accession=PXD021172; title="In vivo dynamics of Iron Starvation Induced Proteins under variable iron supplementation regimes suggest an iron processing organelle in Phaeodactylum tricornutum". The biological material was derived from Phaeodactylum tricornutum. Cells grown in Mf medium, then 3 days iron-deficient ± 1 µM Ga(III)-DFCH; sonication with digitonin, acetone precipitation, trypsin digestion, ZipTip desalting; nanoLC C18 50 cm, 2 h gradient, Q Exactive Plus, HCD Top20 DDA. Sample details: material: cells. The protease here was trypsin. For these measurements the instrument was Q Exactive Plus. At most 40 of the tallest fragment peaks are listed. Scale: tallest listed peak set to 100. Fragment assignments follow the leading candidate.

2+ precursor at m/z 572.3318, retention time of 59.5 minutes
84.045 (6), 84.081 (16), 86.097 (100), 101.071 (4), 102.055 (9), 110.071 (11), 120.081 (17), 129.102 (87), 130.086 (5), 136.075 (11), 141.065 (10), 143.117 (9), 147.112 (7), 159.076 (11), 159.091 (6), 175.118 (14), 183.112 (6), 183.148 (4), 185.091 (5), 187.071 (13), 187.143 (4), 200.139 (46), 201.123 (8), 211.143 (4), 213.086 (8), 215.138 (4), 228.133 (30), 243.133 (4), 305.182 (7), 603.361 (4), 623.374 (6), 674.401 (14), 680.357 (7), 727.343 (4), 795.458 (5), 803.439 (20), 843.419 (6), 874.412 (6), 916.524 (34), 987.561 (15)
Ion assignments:
- y1, 175.118
- y5, 603.361
- y6, 674.401
- y7, 803.439
- y8, 916.524
- y9, 987.561
- b2, 228.133
- a1, 129.102
- a2, 200.139
- internal LE-CO, 215.138
- internal LE, 243.133
- imm E-H2O, 84.045
- imm L/I, 86.097
- imm E, 102.055
Peptide call: [Carbamidomethyl]-VALEAMILAR
Probability correct: 0.80